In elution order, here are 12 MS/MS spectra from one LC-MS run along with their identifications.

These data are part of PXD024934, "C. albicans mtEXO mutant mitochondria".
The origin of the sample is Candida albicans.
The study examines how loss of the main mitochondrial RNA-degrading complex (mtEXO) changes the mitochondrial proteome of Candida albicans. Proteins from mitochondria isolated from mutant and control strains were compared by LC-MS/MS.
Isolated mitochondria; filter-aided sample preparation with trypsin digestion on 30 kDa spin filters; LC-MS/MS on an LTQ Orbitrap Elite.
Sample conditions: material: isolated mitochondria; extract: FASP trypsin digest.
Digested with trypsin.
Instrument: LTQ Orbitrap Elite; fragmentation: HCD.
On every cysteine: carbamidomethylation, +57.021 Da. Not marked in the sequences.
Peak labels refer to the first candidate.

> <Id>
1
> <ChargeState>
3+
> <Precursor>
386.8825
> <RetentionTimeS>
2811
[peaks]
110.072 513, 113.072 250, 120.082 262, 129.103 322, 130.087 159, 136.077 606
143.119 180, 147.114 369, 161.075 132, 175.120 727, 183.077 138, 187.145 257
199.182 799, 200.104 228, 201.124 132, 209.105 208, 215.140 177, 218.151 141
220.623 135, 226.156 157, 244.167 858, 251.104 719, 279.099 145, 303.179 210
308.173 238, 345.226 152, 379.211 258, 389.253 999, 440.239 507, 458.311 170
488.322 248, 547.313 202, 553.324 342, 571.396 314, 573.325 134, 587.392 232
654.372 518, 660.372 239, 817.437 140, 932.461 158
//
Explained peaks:
110.072: Imm-H
136.077: Imm-Y
175.120: y_1
199.182: a_2
220.623: y_3++
303.179: y_2
379.211: internal-LHQ
440.239: y_3
553.324: y_4
654.372: y_5
817.437: y_6
932.461: y_7
Leading candidate: LIDYTLHQR
Conf.: very high, 99%
Next best: none
Chemical formula: C52H83N15O15
Taxon: Candida albicans

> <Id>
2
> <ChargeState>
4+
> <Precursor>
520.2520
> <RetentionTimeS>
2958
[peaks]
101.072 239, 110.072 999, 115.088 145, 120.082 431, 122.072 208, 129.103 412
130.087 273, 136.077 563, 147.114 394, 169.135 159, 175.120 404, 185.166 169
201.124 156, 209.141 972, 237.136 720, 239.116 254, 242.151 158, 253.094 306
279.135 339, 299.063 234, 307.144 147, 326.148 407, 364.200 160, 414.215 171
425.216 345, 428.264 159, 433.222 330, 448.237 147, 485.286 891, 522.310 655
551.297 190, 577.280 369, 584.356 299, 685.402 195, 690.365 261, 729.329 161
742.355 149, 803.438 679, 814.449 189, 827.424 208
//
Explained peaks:
101.072: Imm-Q
110.072: Imm-H
175.120: y_1
326.148: b_3
414.215: y_6++
425.216: b_4
448.237: y_3
577.280: y_4
690.365: y_5
729.329: y_12++
742.355: b_14-H2O++
827.424: y_6
Leading candidate: STHVPVGDDQSQHLELCR
Conf.: high, 90%
Next best: none
Chemical formula: C85H136N28O31S
Taxon: Candida albicans

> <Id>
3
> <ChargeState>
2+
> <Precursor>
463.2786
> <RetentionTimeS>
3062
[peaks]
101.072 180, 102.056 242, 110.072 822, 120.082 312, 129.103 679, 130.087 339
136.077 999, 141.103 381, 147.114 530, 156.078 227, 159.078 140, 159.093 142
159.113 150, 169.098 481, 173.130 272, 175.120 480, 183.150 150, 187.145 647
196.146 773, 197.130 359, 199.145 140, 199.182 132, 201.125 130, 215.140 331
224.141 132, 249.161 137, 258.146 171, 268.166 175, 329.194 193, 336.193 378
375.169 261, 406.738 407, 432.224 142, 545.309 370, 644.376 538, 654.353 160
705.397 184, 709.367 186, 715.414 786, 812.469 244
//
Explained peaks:
101.072: Imm-Q
102.056: Imm-E
175.120: y_1
183.150: a_2
268.166: internal-PAV
406.738: y_7++
432.224: y_3
545.309: y_4
644.376: y_5
715.414: y_6
812.469: y_7
Leading candidate: LPAVIQER
Conf.: very high, 99%
Next best: none
Chemical formula: C41H72N12O12
Taxon: Candida albicans

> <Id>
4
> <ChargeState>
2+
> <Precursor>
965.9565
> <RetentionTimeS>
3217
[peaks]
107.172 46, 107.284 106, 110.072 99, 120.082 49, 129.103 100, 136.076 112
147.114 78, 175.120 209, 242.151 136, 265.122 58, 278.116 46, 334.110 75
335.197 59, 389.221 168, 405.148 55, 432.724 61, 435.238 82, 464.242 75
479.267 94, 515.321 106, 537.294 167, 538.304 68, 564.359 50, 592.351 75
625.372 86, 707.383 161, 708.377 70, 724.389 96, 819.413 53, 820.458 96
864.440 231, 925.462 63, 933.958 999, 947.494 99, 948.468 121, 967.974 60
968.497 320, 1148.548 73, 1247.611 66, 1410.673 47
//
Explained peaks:
136.076: Imm-Y
175.120: y_1
334.110: b_3
405.148: b_4
435.238: y_3
864.440: y_7
933.958: prec-CH4SO++
1148.548: y_10-NH3
1247.611: y_11-NH3
1410.673: y_12-NH3
Leading candidate: GEM(ox)AVYVVSDGSERPYR
Conf.: high, 90%
Next best: none
Chemical formula: C82H127N23O29S
Taxon: Candida albicans

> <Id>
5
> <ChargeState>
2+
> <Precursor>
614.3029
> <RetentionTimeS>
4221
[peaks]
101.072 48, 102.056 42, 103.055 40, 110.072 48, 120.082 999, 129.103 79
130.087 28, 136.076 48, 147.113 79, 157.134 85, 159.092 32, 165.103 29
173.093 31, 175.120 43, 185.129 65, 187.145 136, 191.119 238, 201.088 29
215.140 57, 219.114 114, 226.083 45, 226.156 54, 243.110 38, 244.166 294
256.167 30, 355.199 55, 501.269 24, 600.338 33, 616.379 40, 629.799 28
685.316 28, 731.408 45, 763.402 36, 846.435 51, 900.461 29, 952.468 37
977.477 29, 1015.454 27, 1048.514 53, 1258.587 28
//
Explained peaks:
101.072: Imm-Q
120.082: Imm-F
136.076: Imm-Y
159.092: Imm-W
175.120: y_1
952.468: y_7
Leading candidate: FQSYWNQVR
Conf.: high, 90%
Next best: none
Chemical formula: C57H78N16O15
Taxon: Candida albicans

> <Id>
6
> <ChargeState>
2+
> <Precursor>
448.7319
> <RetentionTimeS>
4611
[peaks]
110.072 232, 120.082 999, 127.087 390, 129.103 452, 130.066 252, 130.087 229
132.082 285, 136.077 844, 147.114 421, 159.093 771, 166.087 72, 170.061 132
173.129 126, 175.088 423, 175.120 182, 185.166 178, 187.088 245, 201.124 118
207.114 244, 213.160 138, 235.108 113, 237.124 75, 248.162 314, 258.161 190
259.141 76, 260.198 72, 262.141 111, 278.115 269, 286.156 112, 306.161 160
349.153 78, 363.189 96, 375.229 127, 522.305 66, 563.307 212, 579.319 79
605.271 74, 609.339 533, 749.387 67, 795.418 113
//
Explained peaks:
120.082: Imm-F
129.103: y_1-H2O
130.087: y_1-NH3
147.114: y_1
159.093: Imm-W
248.162: y_2
306.161: a_2
363.189: y_3
563.307: y_5
749.387: y_6
Leading candidate: FWSLDTK
Conf.: very high, 99%
Next best: none
Chemical formula: C43H61N9O12

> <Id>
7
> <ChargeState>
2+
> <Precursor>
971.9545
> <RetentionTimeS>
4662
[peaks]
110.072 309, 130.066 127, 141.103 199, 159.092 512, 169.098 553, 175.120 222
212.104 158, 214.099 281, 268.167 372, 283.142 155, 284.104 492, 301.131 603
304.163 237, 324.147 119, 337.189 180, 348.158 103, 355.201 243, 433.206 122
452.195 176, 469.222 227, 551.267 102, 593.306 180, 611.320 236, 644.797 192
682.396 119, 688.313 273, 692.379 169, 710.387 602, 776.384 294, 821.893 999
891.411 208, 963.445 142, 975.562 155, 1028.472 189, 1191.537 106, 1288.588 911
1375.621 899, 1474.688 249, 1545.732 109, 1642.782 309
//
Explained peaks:
110.072: Imm-H
141.103: internal-PA-CO
159.092: Imm-W
169.098: internal-PA
175.120: y_1
212.104: internal-NP
268.167: internal-PAV
283.142: internal-NPA
284.104: b_2-NH3
301.131: b_2
304.163: y_2
348.158: internal-SPY
355.201: internal-PAVS
433.206: y_3
452.195: b_4-NH3
469.222: b_4
551.267: b_5-NH3
644.797: y_10++
688.313: y_11++
776.384: y_6
821.893: y_14++
891.411: y_7
963.445: prec-NH3++
1028.472: y_8
1191.537: y_9
1288.588: y_10
1375.621: y_11
1474.688: y_12
1545.732: y_13
1642.782: y_14
Leading candidate: WNPAVSPYHDLTEEER
Conf.: very high, 99%
Next best: none
Chemical formula: C86H123N23O29
Taxon: Candida albicans

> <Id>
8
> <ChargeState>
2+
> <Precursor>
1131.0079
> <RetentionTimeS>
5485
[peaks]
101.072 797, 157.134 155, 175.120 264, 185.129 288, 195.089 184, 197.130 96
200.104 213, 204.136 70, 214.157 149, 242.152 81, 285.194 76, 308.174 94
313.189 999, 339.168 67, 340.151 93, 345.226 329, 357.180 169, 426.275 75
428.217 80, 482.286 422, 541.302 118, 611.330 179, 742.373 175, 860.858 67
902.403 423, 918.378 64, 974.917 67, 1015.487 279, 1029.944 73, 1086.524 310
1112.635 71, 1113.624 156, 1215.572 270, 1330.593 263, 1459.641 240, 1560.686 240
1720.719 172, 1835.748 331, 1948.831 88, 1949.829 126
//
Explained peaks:
101.072: Imm-Q
157.134: a_2
175.120: y_1
185.129: b_2
195.089: internal-HG
200.104: internal-AQ
214.157: internal-QI-CO
242.152: internal-QI
285.194: a_3
308.174: internal-HGI
313.189: b_3
345.226: y_3
357.180: internal-QID
426.275: b_4
428.217: internal-AQID
482.286: y_4
541.302: b_5
611.330: y_5
742.373: y_6
860.858: y_14++
902.403: y_7
918.378: y_15++
974.917: y_16++
1015.487: y_8
1029.944: y_17-H2O++
1086.524: y_9
1215.572: y_10
1330.593: y_11
1459.641: y_12
1560.686: y_13
1720.719: y_14
1835.748: y_15
1948.831: y_16
1949.829: y_16 M+1
Leading candidate: LAQIDCTEDEALCMEHGIR
Conf.: very high, 99%
Next best: none
Chemical formula: C91H149N27O34S3
Taxon: Candida albicans

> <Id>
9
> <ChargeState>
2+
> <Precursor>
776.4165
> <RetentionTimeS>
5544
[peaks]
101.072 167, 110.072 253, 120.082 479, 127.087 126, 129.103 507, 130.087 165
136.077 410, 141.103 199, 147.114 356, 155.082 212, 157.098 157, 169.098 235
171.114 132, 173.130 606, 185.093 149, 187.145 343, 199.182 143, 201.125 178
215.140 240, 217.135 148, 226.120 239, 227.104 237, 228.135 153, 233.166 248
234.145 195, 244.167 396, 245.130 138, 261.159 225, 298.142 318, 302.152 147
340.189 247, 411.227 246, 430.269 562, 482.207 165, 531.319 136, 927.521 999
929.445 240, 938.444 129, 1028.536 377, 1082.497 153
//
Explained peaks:
129.103: y_1-H2O
130.087: y_1-NH3
136.077: Imm-Y
141.103: a_2
147.114: y_1
169.098: b_2
298.142: b_3
340.189: internal-PEL
411.227: b_4
929.445: y_8
Leading candidate: APELIVGCSLYTTK
Conf.: high, 90%
Next best: none
Chemical formula: C69H114N16O22S
Taxon: Candida albicans

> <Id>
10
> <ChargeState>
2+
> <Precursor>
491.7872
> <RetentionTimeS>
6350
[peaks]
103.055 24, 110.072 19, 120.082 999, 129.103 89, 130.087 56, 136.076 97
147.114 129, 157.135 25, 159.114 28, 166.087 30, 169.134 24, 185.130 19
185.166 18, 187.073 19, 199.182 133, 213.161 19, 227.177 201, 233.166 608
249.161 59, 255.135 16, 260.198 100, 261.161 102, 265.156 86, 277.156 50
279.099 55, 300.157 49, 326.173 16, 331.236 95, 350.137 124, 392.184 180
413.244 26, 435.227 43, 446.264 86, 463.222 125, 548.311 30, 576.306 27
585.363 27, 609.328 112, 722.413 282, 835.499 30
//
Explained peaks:
120.082: Imm-F
129.103: y_1-H2O
130.087: y_1-NH3
136.076: Imm-Y
147.114: y_1
157.135: internal-AL-CO
185.130: internal-AL
187.073: internal-DA
199.182: internal-IL-CO
227.177: internal-IL
233.166: a_2
249.161: internal-LY-CO
260.198: y_2
261.161: b_2
277.156: internal-LY
279.099: internal-YD
300.157: internal-DAL
331.236: y_3
350.137: internal-YDA
392.184: internal-LYD
446.264: y_4
463.222: internal-LYDA
609.328: y_5
722.413: y_6
835.499: y_7
Leading candidate: FILYDALK
Conf.: very high, 99%
Next best: none
Chemical formula: C49H75N9O12
Taxon: Candida albicans

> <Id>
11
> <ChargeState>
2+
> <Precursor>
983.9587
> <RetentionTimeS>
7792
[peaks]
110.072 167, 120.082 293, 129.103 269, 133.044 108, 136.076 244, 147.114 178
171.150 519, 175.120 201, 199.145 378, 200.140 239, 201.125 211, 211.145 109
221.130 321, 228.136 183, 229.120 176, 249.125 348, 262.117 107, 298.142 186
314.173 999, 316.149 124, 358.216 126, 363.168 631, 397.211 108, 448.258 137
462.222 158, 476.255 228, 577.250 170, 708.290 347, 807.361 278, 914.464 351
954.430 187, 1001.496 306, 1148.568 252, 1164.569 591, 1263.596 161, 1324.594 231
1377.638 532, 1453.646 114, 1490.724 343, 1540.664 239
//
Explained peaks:
120.082: Imm-F
129.103: y_1-H2O
133.044: Imm-C(cam)
147.114: y_1
171.150: a_2
199.145: b_2
201.125: internal-LS
211.145: internal-PL
229.120: internal-DL
314.173: b_3
316.149: y_3-NH3
358.216: internal-PLF
462.222: y_4
577.250: y_5
708.290: y_6
807.361: y_7
954.430: y_8
1164.569: y_10
1324.594: y_11
1453.646: y_12
1540.664: y_13
Leading candidate: VVDLSECPLFVMDEADK
Conf.: high, 90%
Next best: none
Chemical formula: C85H135N19O30S2
Taxon: Candida albicans
Apparently also in the isolation window: TFNIINDFSPEEEAAIR/2 at m/z 983.48, with y_1 175.120, b_2 249.125, b_3 363.168, b_4 476.255, y_8 914.464, y_9 1001.496, y_10 1148.568, y_11 1263.596, y_12 1377.638, y_13 1490.724

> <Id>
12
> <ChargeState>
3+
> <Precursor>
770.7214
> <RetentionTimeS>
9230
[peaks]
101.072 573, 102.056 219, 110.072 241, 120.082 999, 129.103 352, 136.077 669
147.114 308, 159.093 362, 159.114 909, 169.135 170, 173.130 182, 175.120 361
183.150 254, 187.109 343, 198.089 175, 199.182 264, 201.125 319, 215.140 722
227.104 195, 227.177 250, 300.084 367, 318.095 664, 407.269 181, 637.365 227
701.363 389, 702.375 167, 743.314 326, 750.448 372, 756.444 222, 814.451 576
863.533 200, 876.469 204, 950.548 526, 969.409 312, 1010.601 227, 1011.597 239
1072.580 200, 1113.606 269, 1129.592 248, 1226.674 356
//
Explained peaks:
102.056: Imm-E
110.072: Imm-H
120.082: Imm-F
136.077: Imm-Y
175.120: y_1
701.363: y_5
743.314: b_7
814.451: y_6
969.409: b_9
1129.592: y_9
Leading candidate: FGHNASEPEIVDTVISYYLR
Conf.: high, 90%
Next best: none
Chemical formula: C105H156N26O33
Taxon: Candida albicans
Apparently also in the isolation window: SVQSEFILTEFLK/2 at m/z 770.92, with y_1 147.114, b_2 187.109, y_3 407.269, y_6 750.448, y_8 1010.601, y_10 1226.674